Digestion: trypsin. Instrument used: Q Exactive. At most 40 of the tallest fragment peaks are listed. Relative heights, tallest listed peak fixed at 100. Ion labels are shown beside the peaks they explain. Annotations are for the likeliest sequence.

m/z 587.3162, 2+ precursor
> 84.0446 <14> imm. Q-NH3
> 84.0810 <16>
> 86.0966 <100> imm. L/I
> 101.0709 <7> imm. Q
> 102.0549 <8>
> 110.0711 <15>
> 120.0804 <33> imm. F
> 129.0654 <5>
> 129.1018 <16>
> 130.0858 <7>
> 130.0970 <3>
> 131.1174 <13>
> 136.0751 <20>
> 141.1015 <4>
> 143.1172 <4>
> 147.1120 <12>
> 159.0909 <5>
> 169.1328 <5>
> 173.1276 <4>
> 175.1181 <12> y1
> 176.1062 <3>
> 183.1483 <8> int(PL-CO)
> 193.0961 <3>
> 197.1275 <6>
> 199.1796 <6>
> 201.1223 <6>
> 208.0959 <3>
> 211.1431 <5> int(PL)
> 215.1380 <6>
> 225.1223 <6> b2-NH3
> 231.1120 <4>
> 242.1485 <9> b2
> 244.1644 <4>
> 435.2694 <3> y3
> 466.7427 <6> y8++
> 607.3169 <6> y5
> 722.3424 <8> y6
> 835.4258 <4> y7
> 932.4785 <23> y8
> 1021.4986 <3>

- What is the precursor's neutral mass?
  From (m/z − 1.00728) × 2 we get 1172.618 Da.

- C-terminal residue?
  That is arginine (R).

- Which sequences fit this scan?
  LQPLDGDIFR (prob. 0.99)

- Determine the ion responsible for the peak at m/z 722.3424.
  m/z: 722.3424 | Ion: y6 | Description: the last 6 residues (DGDIFR), charge 1+

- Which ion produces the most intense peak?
  m/z 86.0966 corresponds to imm. L/I, i.e. the immonium ion of leucine or isoleucine.

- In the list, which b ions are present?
  b2.